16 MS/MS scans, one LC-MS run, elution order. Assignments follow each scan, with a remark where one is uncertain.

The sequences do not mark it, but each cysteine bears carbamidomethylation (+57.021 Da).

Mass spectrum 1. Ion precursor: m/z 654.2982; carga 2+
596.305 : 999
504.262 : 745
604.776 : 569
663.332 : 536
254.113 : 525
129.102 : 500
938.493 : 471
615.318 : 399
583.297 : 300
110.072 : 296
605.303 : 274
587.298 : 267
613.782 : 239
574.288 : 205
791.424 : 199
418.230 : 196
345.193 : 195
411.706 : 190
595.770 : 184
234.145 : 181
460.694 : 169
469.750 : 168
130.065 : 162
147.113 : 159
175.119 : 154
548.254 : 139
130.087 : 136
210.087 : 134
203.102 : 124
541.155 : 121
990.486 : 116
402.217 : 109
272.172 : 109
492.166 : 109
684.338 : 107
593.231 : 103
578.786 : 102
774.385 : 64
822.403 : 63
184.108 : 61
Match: TTS[Phospho]FKGTSPSSK
How sure: almost certain, 98%
Modified residues: phosphorylation on S3
Measured neutral mass: 1306.582 Da
Peaks accounted for: 129.102 y1-H2O; 130.087 y1-NH3; 147.113 y1; 203.102 b2; 234.145 y2; 418.230 y4; 469.750 y9++; 504.262 y10-H3PO4++; 605.303 precursor-H3PO4++; 663.332 y7; 791.424 y8; 938.493 y9

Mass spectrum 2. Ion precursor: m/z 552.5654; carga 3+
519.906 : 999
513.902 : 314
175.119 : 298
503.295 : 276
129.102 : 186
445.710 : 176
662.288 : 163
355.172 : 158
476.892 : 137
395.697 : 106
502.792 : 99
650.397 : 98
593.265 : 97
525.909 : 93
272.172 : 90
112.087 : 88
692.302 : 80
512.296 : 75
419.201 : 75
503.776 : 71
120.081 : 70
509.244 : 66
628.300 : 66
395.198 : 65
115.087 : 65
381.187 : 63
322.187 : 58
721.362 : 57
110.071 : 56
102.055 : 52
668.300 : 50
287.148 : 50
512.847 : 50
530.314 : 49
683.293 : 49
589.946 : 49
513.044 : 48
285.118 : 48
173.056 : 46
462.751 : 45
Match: ESRPS[Phospho]EEREWDR
How sure: more likely than not, 75%
Other candidates: ES[Phospho]RPSEEREWDR (less likely, 10%)
The site of the modification is ambiguous.
Measured neutral mass: 1654.674 Da
Peaks accounted for (top candidate): 102.055 a1; 112.087 immonium R-NH3; 175.119 y1; 355.172 b3-H2O; 381.187 y5++; 445.710 y6++; 519.906 precursor-H3PO4+++; 593.265 y9-H3PO4++; 668.300 b6-H3PO4; 692.302 b11-H3PO4++

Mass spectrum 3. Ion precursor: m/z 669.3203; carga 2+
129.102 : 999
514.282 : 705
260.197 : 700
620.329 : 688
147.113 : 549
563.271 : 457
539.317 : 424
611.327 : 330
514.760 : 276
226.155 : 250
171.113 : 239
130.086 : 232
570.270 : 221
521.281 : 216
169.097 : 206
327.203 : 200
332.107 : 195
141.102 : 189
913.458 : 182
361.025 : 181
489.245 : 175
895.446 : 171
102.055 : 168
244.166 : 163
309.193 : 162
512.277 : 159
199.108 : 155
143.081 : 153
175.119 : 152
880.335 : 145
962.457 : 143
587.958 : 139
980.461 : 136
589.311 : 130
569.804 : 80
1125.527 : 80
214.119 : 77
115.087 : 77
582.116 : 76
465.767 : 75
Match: TPKGPS[Phospho]SVEDIK
How sure: more likely than not, 70%
Other candidates: TPKGPSS[Phospho]VEDIK (less likely, 20%)
The site of the modification is ambiguous.
Measured neutral mass: 1336.626 Da
Peaks accounted for (top candidate): 102.055 immonium E; 129.102 y1-H2O; 130.086 y1-NH3; 147.113 y1; 171.113 a2; 199.108 b2; 260.197 y2; 309.193 b3-H2O; 327.203 b3; 521.281 y10-H3PO4++; 569.804 y11-H3PO4++; 570.270 y10++; 620.329 precursor-H3PO4++; 913.458 y9-H3PO4; 980.461 b10-H3PO4

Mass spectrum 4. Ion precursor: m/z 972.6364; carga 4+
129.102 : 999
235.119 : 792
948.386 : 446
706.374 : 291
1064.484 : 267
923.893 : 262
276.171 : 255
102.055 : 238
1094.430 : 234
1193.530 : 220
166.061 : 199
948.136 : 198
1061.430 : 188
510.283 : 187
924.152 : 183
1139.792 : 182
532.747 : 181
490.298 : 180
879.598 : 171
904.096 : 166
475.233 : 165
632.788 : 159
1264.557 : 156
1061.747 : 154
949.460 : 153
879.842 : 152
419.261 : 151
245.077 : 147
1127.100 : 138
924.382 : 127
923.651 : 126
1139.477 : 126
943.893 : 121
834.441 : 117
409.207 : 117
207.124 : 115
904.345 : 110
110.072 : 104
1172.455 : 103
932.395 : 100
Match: FKPHPSNM[Oxidation]MS[Phospho]KLS[Phospho]SEDEEEDEAEDDQSEASGKK
How sure: less likely, 15%
Other candidates: FKPHPSNM[Oxidation]MS[Phospho]KLSS[Phospho]EDEEEDEAEDDQSEASGKK (less likely, 15%); FKPHPSNMM[Oxidation]SKLS[Phospho]S[Phospho]EDEEEDEAEDDQSEASGKK (less likely, 10%); FKPHPS[Phospho]NM[Oxidation]MSKLS[Phospho]SEDEEEDEAEDDQSEASGKK (less likely, 10%)
The site of the modification is ambiguous.
Measured neutral mass: 3886.516 Da
Peaks accounted for (top candidate): 102.055 immonium E; 110.072 immonium H; 129.102 y1-H2O; 207.124 int PH-CO; 235.119 int PH; 245.077 int ED; 276.171 b2; 409.207 y8-NH3++; 419.261 y4; 475.233 y9++; 490.298 y5; 510.283 b4; 532.747 y10++; 632.788 y12++; 706.374 y7; 948.136 precursor-H3PO4++++; 948.386 y17++; 949.460 y9; 1064.484 y10; 1193.530 y11; 1264.557 y12

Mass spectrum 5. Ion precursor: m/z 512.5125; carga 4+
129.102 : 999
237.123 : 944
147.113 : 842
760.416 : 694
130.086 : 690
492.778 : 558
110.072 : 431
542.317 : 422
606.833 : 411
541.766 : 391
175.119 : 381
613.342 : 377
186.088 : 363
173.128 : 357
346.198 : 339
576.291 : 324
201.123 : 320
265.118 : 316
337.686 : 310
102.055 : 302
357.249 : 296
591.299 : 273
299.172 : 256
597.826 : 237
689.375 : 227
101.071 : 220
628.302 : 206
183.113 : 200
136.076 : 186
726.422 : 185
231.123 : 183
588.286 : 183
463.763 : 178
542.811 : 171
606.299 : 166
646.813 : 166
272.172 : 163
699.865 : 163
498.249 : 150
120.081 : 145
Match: EKHQTLEVSLSRDS[Phospho]PLK
How sure: more likely than not, 70%
Other candidates: EKHQTLEVSLS[Phospho]RDSPLK (less likely, 15%)
The site of the modification is ambiguous.
Measured neutral mass: 2046.021 Da
Peaks accounted for (top candidate): 101.071 immonium Q; 102.055 a1; 110.072 immonium H; 129.102 y1-H2O; 130.086 y1-NH3; 147.113 y1; 357.249 y3; 492.778 y9-H3PO4++; 498.249 y8++; 541.766 y9++; 591.299 y10++; 606.299 b5-H2O; 606.833 y11-H3PO4++; 646.813 y11-H2O++

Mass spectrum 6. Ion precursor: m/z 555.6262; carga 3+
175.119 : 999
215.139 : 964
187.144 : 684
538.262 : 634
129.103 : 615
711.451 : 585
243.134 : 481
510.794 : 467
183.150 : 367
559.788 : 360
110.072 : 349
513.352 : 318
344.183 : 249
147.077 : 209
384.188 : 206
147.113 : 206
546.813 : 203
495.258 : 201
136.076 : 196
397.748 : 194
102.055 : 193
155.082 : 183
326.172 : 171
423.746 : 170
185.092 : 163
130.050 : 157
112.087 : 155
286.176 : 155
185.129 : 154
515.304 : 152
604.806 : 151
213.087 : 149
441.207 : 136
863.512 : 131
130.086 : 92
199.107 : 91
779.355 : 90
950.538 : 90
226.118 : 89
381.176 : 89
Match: IETIAASST[Phospho]PTPIRK
How sure: more likely than not, 80%
Other candidates: IETIAAS[Phospho]STPTPIRK (less likely, 10%); IETIAASS[Phospho]TPTPIRK (less likely, 5%)
The site of the modification is ambiguous.
Measured neutral mass: 1663.857 Da
Peaks accounted for (top candidate): 102.055 immonium E; 112.087 immonium R-NH3; 129.103 y1-H2O; 130.086 y1-NH3; 147.113 y1; 215.139 a2; 243.134 b2; 286.176 int TIA; 326.172 b3-H2O; 344.183 b3; 397.748 y7-H3PO4++; 513.352 y4; 604.806 y11++; 711.451 y6

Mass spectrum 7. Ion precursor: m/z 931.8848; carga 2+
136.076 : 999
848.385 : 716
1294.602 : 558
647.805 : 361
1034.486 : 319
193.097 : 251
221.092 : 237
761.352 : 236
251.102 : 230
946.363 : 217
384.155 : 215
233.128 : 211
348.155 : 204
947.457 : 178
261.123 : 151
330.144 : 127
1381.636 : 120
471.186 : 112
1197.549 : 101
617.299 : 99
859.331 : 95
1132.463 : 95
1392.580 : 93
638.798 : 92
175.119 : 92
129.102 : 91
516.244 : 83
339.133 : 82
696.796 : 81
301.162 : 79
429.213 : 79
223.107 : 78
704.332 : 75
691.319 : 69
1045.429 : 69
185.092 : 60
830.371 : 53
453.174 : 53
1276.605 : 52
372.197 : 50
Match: GYYSPYSVSGSGSTAGS[Phospho]R
How sure: highly likely, 95%
Modified residues: phosphorylation on S17
Measured neutral mass: 1861.755 Da
Peaks accounted for: 136.076 immonium Y; 175.119 y1; 185.092 int SP; 193.097 a2; 221.092 b2; 223.107 int YS-CO; 233.128 int PY-CO; 251.102 int YS; 261.123 int PY; 301.162 y3-H3PO4; 330.144 int YSP-H2O; 348.155 int YSP; 372.197 y4-H3PO4; 384.155 b3; 453.174 b4-H2O; 471.186 b4; 617.299 y7-H3PO4; 647.805 y14-H3PO4++; 691.319 y15-H3PO4++; 696.796 y14++; 704.332 y8-H3PO4; 761.352 y9-H3PO4; 848.385 y10-H3PO4; 859.331 y9; 946.363 y10; 947.457 y11-H3PO4; 1034.486 y12-H3PO4; 1045.429 y11; 1132.463 y12; 1197.549 y13-H3PO4; 1294.602 y14-H3PO4; 1381.636 y15-H3PO4; 1392.580 y14

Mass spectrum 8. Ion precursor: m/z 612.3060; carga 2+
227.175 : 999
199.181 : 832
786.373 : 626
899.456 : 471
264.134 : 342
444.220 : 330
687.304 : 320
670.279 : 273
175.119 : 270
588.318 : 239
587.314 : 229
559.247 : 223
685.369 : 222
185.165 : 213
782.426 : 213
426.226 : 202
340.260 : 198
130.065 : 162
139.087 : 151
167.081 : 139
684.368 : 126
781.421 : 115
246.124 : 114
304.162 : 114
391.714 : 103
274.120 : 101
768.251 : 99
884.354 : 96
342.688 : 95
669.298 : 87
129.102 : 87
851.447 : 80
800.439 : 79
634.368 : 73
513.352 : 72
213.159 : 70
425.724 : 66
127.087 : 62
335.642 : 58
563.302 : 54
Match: LLIVQDAS[Phospho]ER
How sure: almost certain, 99%
Modified residues: phosphorylation on S8
Measured neutral mass: 1222.597 Da
Peaks accounted for: 175.119 y1; 185.165 int IV-CO; 199.181 a2; 213.159 int IV; 227.175 b2; 304.162 y2; 340.260 b3; 444.220 y4-H3PO4; 559.247 y5-H3PO4; 687.304 y6-H3PO4; 768.251 y6-NH3; 786.373 y7-H3PO4; 884.354 y7; 899.456 y8-H3PO4

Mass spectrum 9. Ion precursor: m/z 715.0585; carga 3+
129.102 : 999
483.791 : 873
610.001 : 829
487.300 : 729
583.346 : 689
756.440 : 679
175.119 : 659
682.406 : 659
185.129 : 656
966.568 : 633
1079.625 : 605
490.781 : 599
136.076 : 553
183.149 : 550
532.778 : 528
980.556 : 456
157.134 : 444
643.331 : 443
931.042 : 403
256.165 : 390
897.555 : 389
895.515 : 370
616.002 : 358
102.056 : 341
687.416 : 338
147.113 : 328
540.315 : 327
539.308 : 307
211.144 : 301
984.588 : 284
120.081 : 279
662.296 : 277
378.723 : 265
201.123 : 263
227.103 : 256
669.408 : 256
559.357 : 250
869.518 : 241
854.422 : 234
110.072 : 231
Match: LAALKRPDDVPLSLS[Phospho]PSKR
How sure: highly likely, 90%
Other candidates: LAALKRPDDVPLS[Phospho]LSPSKR (less likely, 5%)
The site of the modification is ambiguous.
Modified residues: phosphorylation on S15
Measured neutral mass: 2142.154 Da
Peaks accounted for (top candidate): 157.134 a2; 175.119 y1; 183.149 int PL-CO; 185.129 b2; 201.123 int LS; 211.144 int PL; 256.165 b3; 378.723 y7-H3PO4++; 483.791 y9-H3PO4++; 487.300 y4; 490.781 b9++; 532.778 y9++; 540.315 b10++; 669.408 y6-H3PO4; 682.406 precursor-H3PO4+++; 756.440 y7-H3PO4; 854.422 y7; 869.518 y8-H3PO4; 895.515 y16-H3PO4++; 931.042 y17-H3PO4++; 966.568 y9-H3PO4; 980.556 b9; 1079.625 b10

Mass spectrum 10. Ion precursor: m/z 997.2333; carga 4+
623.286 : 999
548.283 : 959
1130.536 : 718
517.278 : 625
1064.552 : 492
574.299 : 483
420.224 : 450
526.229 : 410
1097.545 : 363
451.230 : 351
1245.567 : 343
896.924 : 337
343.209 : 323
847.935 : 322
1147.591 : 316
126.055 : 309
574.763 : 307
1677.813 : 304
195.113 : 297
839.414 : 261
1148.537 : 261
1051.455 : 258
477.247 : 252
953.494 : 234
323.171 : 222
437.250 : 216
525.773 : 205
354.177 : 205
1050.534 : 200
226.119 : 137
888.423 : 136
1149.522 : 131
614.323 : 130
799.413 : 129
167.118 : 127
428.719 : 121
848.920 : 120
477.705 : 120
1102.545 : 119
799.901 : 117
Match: GSYNRAPQQQPPPQQPPPPQPPPQQPPPPPSYS[Phospho]PAR
How sure: more likely than not, 65%
Other candidates: GSYNRAPQQQPPPQQPPPPQPPPQQPPPPPS[Phospho]YSPAR (less likely, 20%)
The site of the modification is ambiguous.
Measured neutral mass: 3984.904 Da
Peaks accounted for (top candidate): 167.118 int PP-CO; 195.113 int PP; 226.119 int PQ; 323.171 int QPP; 343.209 y3; 354.177 int PQQ; 420.224 int QPPP; 428.719 y8-H3PO4++; 451.230 int QQPP; 477.247 y9-H3PO4++; 477.705 y8++; 517.278 int PPPPQ; 525.773 y10-H3PO4++; 526.229 y9++; 548.283 int PPPQQ; 574.299 y11-H3PO4++; 574.763 y10++; 623.286 y11++; 799.413 y15-H3PO4++; 839.414 b15++; 847.935 y16-H3PO4++; 888.423 y16-NH3++; 896.924 y16++; 953.494 y9-H3PO4; 1050.534 y10-H3PO4; 1051.455 y9; 1097.545 b20++; 1102.545 a10; 1130.536 b10; 1147.591 y11-H3PO4; 1245.567 y11; 1677.813 b15

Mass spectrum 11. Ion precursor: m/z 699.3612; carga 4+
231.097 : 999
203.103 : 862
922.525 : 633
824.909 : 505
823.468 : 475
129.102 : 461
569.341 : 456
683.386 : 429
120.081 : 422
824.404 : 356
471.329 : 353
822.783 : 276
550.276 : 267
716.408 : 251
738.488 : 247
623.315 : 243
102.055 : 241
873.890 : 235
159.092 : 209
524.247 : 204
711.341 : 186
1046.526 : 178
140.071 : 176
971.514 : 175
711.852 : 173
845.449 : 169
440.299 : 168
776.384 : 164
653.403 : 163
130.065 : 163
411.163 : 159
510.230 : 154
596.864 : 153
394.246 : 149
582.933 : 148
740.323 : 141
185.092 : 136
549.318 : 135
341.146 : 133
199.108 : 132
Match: TEVTGDHIPTPQDLPQRKPSLVAS[Phospho]K
How sure: more likely than not, 75%
Other candidates: TEVTGDHIPTPQDLPQRKPS[Phospho]LVASK (less likely, 15%)
The site of the modification is ambiguous.
Measured neutral mass: 2793.416 Da
Peaks accounted for (top candidate): 102.055 immonium E; 129.102 y1-H2O; 203.103 a2; 231.097 b2; 341.146 int PQD; 411.163 int TGDH; 596.864 y11-H3PO4++; 653.403 y12-H3PO4++; 740.323 b7; 823.468 y15-H3PO4++; 922.525 y17-H3PO4++; 971.514 y17++

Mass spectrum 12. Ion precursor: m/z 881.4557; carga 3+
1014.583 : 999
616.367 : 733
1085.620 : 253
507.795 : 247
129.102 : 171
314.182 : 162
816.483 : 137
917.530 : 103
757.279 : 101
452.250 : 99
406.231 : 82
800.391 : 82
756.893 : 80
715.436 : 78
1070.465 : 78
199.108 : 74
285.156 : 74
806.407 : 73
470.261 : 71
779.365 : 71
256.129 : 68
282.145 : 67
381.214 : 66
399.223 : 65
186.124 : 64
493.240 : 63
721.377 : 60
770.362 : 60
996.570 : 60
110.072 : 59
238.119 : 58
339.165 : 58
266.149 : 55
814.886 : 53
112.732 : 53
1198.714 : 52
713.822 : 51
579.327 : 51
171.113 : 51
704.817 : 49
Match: GKGAPPAGTS[Phospho]PSPGTTLAPTTVPITSAK
How sure: about even, 60%
Other candidates: GKGAPPAGTSPS[Phospho]PGTTLAPTTVPITSAK (less likely, 15%); GKGAPPAGT[Phospho]SPSPGTTLAPTTVPITSAK (less likely, 10%)
The site of the modification is ambiguous.
Measured neutral mass: 2641.345 Da
Peaks accounted for (top candidate): 129.102 y1-H2O; 171.113 int PT-CO; 186.124 b2; 199.108 int PT; 238.119 int PGT-H2O; 256.129 int PGT; 266.149 int APP; 282.145 int PSP; 314.182 b4; 339.165 int PSPG; 399.223 int PTTV; 406.231 y4; 470.261 int PGTTL; 507.795 y10++; 579.327 b7; 616.367 y6; 713.822 b16-H2O++; 715.436 y7; 770.362 b17-H2O++; 779.365 b17++; 814.886 b18++; 816.483 y8; 917.530 y9; 996.570 y10-H2O; 1014.583 y10; 1070.465 b12-H2O; 1085.620 y11; 1198.714 y12

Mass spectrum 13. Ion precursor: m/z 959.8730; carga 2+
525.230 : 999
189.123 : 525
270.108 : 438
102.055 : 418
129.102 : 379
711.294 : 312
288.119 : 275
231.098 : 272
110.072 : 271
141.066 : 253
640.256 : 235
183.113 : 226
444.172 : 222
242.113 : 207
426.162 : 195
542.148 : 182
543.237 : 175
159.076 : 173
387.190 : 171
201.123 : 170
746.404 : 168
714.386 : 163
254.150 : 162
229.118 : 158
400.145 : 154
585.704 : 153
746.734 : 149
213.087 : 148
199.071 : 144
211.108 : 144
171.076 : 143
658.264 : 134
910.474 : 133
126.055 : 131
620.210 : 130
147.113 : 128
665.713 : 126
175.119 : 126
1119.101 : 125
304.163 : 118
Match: TS[Phospho]ASDVDADNNCLGTEVA
How sure: about even, 60%
Other candidates: T[Phospho]SASDVDADNNCLGTEVA (less likely, 15%); TSAS[Phospho]DVDADNNCLGTEVA (less likely, 10%)
The site of the modification is ambiguous.
Measured neutral mass: 1917.731 Da
Peaks accounted for (top candidate): 102.055 immonium E; 171.076 b2-H3PO4; 189.123 y2; 242.113 b3-H3PO4; 444.172 b5-H3PO4; 542.148 b5; 543.237 b6-H3PO4; 658.264 b7-H3PO4

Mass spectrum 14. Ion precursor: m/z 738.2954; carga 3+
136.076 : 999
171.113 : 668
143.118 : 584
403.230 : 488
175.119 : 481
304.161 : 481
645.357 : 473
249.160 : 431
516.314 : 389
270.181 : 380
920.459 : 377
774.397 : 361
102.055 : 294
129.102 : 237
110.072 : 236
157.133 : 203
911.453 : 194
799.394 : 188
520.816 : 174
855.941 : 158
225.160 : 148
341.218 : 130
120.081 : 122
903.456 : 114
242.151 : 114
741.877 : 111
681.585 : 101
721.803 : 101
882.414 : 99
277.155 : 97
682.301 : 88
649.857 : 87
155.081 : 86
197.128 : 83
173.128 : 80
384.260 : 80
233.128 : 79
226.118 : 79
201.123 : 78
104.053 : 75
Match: GLVAAYS[Phospho]GDS[Phospho]DNEEELVER
How sure: more likely than not, 70%
Other candidates: GLVAAY[Phospho]S[Phospho]GDSDNEEELVER (less likely, 15%); GLVAAY[Phospho]SGDS[Phospho]DNEEELVER (less likely, 10%)
The site of the modification is ambiguous.
Measured neutral mass: 2211.864 Da
Peaks accounted for (top candidate): 102.055 immonium E; 136.076 immonium Y; 143.118 a2; 171.113 b2; 175.119 y1; 242.151 int VAA; 270.181 b3; 304.161 y2; 341.218 b4; 403.230 y3; 516.314 y4; 645.357 y5; 774.397 y6

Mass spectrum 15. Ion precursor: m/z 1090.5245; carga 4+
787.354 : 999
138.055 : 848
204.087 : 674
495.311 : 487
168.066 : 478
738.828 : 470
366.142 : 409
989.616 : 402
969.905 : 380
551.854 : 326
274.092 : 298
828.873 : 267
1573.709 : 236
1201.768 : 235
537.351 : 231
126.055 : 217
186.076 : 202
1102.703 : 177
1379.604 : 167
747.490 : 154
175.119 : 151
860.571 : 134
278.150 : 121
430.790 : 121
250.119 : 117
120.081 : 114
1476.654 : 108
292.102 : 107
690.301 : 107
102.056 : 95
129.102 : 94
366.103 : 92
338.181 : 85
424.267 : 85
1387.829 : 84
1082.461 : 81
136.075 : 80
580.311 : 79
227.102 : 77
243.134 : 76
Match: RPAVLPLLELVGESGNNTSTDGSLPST[Phospho]PPPAEEEEDELYR
How sure: more likely than not, 80%
Measured neutral mass: 4358.069 Da
Peaks accounted for: 102.056 immonium E; 136.075 immonium Y; 175.119 y1; 243.134 int LE; 338.181 y2; 366.103 int PST[Phospho]; 424.267 b4; 430.790 b8++; 495.311 b9++; 537.351 b5; 551.854 b10++; 580.311 y4; 690.301 y11++; 738.828 y12++; 747.490 b7; 787.354 y13++; 828.873 y14-H3PO4++; 860.571 b8; 969.905 y16++; 989.616 b9; 1082.461 y8; 1102.703 b10; 1201.768 b11; 1379.604 y11; 1387.829 b13; 1476.654 y12; 1573.709 y13

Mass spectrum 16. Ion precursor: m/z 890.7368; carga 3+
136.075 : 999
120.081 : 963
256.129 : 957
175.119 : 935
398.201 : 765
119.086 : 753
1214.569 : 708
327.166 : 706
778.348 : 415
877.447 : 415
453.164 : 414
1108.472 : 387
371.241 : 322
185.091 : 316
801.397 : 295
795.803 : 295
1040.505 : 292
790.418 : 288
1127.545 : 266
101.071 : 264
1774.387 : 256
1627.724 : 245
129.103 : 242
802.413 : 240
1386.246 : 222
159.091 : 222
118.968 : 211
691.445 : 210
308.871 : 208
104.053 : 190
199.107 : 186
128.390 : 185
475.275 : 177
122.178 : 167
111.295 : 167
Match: KPSVS[Phospho]AQMQAYGQSSYSTQTWVR
How sure: about even, 45%
Other candidates: KPS[Phospho]VSAQMQAYGQSSYSTQTWVR (about even, 45%)
The site of the modification is ambiguous.
Measured neutral mass: 2669.189 Da
Peaks accounted for (top candidate): 101.071 immonium Q; 104.053 immonium M; 136.075 immonium Y; 159.091 immonium W; 175.119 y1; 778.348 b7; 790.418 y6; 877.447 y7; 1040.505 y8; 1108.472 b10; 1127.545 y9; 1214.569 y10

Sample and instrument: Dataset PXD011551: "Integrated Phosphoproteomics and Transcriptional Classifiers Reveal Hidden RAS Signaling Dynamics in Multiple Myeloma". The sample derives from Homo sapiens. Proteolytic enzyme: trypsin. The instrument was Q Exactive Plus, and the fragmentation method was HCD.